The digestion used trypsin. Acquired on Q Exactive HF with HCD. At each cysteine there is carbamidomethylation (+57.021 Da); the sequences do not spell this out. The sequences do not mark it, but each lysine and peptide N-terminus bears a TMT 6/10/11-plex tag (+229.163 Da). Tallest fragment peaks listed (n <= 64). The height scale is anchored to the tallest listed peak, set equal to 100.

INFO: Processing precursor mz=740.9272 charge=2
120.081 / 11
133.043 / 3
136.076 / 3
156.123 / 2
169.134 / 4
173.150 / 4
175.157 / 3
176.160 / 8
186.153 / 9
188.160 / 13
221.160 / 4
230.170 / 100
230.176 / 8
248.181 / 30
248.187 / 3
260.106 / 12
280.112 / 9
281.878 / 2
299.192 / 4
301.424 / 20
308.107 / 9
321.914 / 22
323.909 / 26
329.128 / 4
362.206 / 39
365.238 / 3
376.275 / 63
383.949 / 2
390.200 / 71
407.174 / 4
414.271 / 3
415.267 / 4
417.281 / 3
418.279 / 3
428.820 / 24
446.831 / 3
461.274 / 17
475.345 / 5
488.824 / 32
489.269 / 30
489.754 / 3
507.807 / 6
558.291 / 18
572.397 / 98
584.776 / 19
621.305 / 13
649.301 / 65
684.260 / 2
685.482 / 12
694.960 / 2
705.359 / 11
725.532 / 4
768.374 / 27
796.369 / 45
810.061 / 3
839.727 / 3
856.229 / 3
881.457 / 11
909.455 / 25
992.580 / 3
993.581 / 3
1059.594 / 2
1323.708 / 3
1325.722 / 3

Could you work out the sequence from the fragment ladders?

At charge 2+, a precursor m/z of 740.9272 gives a neutral mass of 1479.840 Da.

With water plus a proton (19.018) as the starting point, the y ladder from the C-terminus reads:
y1 376.275: +357.257 = K(+229.16)
y2 475.345: +99.070 = V
y3 572.397: +97.052 = P
y4 685.482: +113.085 = L/I
y6 992.580: +307.098 = a gap, perhaps C(+57.02) + F
Whole peptide (MH+) minus the last y ion: 488.27 = a gap, perhaps C(+57.02) + V, or M + Q, after taking off the terminal +229.16

Start at 1.007 (a proton) and follow the b series from the N-terminus:
b1 390.200: +389.193 = C(+57.02) with the terminal +229.16
b2 489.269: +99.069 = V
b3 649.301: +160.032 = C(+57.02)
b4 796.369: +147.068 = F
b5 909.455: +113.086 = L/I
MH+ - H2O - last b ion: 553.38 = an unresolved gap

The match is the peptide CVCFLPVK. Its calculated mass is 1479.835 Da. Telling L from I takes more than these masses.

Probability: 99%
Annotation: 230.170 whole tag, 572.397 y3, 390.200 b1, 649.301 b3, 376.275 y1, 796.369 b4, 362.206 a1, 489.269 b2, 768.374 a4, 909.455 b5, 461.274 a2, 621.305 a3, 260.106 int VC, 685.482 y4, 120.081 imm. F, 881.457 a5, 280.112 int CF-CO, 308.107 int CF, 475.345 y2, 407.174 int VCF, 993.581 y6 13C, 133.043 imm. C(cam), 992.580 y6